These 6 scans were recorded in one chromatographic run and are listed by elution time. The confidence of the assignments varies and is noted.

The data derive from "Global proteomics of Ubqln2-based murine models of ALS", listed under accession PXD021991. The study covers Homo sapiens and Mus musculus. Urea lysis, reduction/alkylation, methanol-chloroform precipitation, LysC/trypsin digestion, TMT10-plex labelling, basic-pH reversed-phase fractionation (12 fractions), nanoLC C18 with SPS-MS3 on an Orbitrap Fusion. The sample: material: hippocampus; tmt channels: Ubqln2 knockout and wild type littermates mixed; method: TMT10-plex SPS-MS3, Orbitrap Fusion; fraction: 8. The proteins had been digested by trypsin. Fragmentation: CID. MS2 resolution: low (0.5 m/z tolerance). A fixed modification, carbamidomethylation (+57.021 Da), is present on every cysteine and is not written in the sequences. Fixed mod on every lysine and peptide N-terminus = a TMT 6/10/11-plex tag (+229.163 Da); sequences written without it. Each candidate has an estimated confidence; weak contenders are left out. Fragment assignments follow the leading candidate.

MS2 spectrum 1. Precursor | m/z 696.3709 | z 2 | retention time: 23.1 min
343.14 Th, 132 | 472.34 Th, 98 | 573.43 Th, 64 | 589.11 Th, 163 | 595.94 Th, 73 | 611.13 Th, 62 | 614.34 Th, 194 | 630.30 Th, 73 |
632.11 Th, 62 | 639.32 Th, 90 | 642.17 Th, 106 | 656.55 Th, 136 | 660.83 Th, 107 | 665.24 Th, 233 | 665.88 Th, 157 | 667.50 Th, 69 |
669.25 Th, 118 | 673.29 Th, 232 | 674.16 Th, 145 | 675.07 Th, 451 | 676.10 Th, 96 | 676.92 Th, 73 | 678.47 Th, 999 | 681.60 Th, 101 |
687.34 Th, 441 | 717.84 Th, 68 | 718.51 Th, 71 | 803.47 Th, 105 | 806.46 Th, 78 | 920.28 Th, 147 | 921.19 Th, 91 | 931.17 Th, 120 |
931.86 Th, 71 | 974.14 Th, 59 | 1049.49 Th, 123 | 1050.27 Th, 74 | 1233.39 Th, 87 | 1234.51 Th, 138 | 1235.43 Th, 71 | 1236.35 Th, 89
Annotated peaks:
343.14: b1
472.34: b2
573.43: b3
589.11: y6
687.34: parent-H2O²⁺
803.47: b5
920.28: y9
921.19: y9+i
931.17: b7
1049.49: y10
Call: LETTEGASAQR
Reliability: 0.90
Other candidates: nothing close

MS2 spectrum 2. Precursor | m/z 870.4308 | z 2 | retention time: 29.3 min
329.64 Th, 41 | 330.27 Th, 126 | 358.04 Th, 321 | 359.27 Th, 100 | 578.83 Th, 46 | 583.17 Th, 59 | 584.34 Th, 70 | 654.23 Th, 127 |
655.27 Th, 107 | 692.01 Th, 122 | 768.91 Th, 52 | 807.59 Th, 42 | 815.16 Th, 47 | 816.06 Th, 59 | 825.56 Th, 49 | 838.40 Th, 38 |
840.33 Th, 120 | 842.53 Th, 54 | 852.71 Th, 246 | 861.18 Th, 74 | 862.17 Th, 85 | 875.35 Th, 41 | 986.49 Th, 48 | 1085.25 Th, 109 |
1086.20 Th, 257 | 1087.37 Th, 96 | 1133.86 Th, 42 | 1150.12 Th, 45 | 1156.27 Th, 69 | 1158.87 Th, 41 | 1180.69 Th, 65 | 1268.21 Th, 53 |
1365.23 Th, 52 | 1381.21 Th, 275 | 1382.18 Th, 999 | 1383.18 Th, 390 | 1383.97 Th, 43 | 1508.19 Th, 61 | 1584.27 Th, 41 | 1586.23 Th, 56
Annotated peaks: none made
Call: unassigned

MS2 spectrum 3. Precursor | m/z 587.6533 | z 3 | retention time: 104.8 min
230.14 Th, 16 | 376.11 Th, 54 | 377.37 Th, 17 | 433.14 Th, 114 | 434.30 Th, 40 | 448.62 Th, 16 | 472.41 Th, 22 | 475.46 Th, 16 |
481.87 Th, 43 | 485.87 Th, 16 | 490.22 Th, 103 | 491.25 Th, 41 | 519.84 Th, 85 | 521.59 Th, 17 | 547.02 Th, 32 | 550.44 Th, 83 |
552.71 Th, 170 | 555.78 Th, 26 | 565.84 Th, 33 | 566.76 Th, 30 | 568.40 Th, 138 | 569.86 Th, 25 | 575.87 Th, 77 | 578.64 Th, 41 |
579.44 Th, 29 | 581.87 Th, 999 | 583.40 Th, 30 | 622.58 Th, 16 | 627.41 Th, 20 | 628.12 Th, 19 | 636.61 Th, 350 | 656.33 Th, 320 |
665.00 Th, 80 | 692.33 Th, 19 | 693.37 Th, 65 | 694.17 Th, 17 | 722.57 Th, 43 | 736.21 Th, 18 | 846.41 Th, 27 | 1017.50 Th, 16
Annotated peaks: none made
Call: unassigned

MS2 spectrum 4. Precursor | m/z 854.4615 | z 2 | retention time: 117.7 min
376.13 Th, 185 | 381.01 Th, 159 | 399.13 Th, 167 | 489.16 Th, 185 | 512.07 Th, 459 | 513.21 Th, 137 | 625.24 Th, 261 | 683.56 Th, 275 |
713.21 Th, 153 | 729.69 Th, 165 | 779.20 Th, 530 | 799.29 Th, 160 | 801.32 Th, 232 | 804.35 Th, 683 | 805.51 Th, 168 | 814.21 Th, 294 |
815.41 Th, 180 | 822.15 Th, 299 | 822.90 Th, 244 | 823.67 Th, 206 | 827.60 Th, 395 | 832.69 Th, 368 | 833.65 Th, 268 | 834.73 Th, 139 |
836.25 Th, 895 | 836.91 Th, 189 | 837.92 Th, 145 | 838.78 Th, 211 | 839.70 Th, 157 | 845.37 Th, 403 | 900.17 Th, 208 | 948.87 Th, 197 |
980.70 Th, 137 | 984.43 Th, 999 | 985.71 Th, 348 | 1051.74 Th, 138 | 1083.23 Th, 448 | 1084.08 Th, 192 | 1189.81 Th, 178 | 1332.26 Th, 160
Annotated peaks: none made
Call: no confident match

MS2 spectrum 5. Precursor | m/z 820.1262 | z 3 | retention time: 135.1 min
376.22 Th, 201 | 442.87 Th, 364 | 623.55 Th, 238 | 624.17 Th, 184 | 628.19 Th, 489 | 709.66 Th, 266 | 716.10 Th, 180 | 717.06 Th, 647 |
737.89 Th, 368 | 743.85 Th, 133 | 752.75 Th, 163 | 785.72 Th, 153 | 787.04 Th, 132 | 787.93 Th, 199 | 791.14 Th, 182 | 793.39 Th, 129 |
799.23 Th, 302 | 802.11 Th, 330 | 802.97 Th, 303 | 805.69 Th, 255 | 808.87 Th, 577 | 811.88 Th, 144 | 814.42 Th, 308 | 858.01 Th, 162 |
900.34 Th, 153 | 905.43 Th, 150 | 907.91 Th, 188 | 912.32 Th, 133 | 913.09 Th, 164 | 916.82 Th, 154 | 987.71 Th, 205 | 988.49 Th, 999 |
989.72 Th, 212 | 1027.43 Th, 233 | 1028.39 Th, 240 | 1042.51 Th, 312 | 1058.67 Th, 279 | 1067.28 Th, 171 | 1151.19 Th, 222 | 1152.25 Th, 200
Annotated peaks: none made
Call: unknown

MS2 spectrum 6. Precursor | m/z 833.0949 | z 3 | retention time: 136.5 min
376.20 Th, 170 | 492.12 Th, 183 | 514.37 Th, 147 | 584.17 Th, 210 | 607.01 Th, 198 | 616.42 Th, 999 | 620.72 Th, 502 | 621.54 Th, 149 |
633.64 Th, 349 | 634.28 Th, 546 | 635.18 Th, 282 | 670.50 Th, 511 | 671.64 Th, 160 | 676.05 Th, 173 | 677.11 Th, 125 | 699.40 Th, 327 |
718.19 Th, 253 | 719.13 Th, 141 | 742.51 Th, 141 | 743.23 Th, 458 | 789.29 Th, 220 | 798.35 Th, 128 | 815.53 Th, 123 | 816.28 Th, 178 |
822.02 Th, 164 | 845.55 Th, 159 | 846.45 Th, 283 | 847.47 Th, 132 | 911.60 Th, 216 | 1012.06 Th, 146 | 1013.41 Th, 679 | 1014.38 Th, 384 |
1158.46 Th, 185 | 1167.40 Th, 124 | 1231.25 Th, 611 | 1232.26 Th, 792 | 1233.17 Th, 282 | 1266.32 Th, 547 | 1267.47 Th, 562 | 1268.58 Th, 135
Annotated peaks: none made
Call: unassigned